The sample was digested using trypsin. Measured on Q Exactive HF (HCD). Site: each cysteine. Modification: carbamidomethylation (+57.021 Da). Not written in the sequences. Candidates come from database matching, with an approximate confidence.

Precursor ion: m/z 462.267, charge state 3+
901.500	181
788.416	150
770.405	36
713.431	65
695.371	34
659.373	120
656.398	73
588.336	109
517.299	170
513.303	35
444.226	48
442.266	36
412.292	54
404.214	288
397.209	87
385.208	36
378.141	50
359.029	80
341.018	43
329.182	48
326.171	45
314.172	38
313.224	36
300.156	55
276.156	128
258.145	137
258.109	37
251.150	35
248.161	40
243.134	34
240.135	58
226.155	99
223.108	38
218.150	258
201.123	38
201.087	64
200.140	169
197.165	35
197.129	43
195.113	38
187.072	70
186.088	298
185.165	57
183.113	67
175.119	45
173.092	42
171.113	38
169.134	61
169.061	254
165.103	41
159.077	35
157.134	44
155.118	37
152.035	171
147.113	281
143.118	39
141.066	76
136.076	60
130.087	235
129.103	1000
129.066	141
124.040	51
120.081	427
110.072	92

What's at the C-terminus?
Lysine, i.e. K.

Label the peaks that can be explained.
y1-18 at 129.10, y1-17 at 130.09, y1 at 147.11, b2-17 at 169.06, b2 at 186.09, y2-18 at 200.14, y2-17 at 201.12, y2 at 218.15, GEA internal at 258.11, LGE internal at 300.16, AKL internal at 313.22, LEA internal at 314.17, y3-18 at 329.18, LEAA internal at 385.21, y4 at 404.21, VAKL internal at 412.29, AKLE internal at 442.27, y5 at 517.30, y6 at 588.34, y7 at 659.37, y8-18 at 770.41, y8 at 788.42, y9 at 901.50

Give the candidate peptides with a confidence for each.
1. GQVAKLEAALGEAK: confident, 99%

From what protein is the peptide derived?
Prelamin-A/C (Lmna, P48678), residues 167 to 180.